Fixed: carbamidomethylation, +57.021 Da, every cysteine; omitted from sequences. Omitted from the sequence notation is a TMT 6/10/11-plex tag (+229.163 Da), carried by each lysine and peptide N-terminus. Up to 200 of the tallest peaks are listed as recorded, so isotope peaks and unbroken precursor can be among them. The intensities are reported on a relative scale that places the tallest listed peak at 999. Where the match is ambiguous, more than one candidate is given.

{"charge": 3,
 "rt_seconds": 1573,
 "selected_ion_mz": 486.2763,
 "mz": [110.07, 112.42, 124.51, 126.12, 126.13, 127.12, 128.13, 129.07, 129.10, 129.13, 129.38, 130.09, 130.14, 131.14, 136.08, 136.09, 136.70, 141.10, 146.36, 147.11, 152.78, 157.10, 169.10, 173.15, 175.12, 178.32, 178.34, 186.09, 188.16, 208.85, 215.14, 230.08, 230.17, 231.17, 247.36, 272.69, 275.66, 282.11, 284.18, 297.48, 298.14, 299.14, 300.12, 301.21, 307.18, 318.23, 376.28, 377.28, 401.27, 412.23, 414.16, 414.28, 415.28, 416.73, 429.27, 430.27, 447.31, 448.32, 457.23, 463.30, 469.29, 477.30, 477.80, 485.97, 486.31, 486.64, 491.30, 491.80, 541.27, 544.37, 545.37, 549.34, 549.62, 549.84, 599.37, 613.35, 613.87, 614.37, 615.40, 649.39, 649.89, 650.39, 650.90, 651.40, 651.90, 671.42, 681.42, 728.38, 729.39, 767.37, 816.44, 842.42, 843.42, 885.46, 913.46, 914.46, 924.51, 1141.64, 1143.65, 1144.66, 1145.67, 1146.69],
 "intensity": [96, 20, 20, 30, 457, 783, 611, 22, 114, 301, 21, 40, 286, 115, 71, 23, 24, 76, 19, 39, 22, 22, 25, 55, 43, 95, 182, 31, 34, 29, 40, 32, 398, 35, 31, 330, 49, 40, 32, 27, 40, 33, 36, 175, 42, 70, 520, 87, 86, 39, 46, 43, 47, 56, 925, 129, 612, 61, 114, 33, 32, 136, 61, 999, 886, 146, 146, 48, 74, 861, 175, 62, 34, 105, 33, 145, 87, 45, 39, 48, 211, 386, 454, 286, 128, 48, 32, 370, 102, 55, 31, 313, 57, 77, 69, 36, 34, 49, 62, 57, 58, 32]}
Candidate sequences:
1) AQPSDNAPAK [firm, 99%]
PTMs: only the fixed ones; Formula: C57[13C]8H107N15[15N]2O20; Precursor mass error: -1.1 ppm; Intensity explained: 55%; Bonds covered: 8 of 9; From protein: Myc box-dependent-interacting protein 1 (BIN1, O00499); Residues: 283-292; Protein's organism: Homo sapiens; Order not shown by the fragments: P3-S4
Matched peaks:
tag reporter 126.12
tag reporter 126.13
tag reporter 127.12
tag reporter 128.13
tag reporter 129.13
tag reporter 130.14
tag reporter 131.14
int AP-CO 141.10
int AP 169.10
int NA 186.09
int DN 230.08
tag ion 230.17
tag ion isotope 231.17
y(3)²⁺ 272.69
int PSD-H2O 282.11
int PSD 300.12
b(1) 301.21
y(1) 376.28
y(1) isotope 377.28
a(2) 401.27
int PSDN 414.16
b(2) 429.27
b(2) isotope 430.27
y(2) 447.31
y(2) isotope 448.32
y(3) 544.37
y(3) isotope 545.37
b(4) 613.35
y(4) 615.40
b(5) 728.38
b(6) 842.42
b(6) isotope 843.42
a(7) 885.46
b(7) 913.46

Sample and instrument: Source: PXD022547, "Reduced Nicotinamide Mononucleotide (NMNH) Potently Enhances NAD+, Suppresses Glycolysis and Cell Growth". The sample under study is from Homo sapiens. The enzyme used for digestion was trypsin. Note that the data were acquired on Orbitrap Fusion Lumos with HCD fragmentation.